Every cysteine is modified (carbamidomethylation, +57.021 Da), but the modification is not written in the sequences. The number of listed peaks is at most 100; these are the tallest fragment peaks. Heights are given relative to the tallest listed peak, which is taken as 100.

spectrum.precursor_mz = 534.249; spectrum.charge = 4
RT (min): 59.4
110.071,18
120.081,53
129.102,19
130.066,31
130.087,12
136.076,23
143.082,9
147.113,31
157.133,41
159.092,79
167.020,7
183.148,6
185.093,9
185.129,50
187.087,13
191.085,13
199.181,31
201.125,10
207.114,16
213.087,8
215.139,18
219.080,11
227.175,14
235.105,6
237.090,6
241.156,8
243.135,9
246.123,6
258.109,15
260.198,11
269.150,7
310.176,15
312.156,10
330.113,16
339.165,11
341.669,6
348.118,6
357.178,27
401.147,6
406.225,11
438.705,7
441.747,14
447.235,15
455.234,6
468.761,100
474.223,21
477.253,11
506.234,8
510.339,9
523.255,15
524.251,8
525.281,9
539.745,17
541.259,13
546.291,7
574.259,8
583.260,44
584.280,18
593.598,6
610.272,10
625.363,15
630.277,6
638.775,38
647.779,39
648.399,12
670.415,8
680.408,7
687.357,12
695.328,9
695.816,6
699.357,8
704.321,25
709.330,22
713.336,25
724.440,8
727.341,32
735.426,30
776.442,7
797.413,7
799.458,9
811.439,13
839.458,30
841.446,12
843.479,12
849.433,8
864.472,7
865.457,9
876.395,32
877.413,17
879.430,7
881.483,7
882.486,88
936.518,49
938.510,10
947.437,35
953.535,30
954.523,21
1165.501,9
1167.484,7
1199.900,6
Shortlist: {"QEVPSWLESMAYEHHYK": 0.99}
Modifications: none | Formula: C97H136N24O29S | Theoretical neutral mass: 2132.9626 Da | Bond coverage: 13 of 16 | From protein: ATP-dependent RNA helicase DDX3Y (Ddx3y, Q62095) | Position in protein: 564-580 | Taxon: Mus musculus | Precursor neutral mass: 2132.967 Da
Marked peaks: y1+ = 147.113, y2+ = 310.176, y3+ = 447.235, y5+ = 713.336, y6+ = 876.395, y6++ = 438.705, y7+ = 947.437, y7++ = 474.223, y8++ = 539.745, y9+ = 1165.501, y9++ = 583.260, y10++ = 647.779, y11++ = 704.321, b2+ = 258.109, b3+ = 357.178, b5+ = 541.259, b6+ = 727.341, y1-H2O+ = 129.102, y1-NH3+ = 130.087, y5-H2O+ = 695.328, y9-H2O++ = 574.259, y10-H2O++ = 638.775, y11-NH3++ = 695.816, b3-H2O+ = 339.165, b5-H2O+ = 523.255, b6-H2O+ = 709.330, H immonium = 110.071, Y immonium = 136.076, W immonium = 159.092

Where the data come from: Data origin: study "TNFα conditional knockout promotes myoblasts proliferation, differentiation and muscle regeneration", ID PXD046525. The origin of the sample is Mus musculus. Conditions of this sample: material: primary myoblasts; genotype: floxed control (Tnf flox); time: 2 days differentiation; extract: nuclear protein fraction. The digest was prepared with trypsin. Spectra were recorded on Orbitrap Exploris 480 using HCD fragmentation.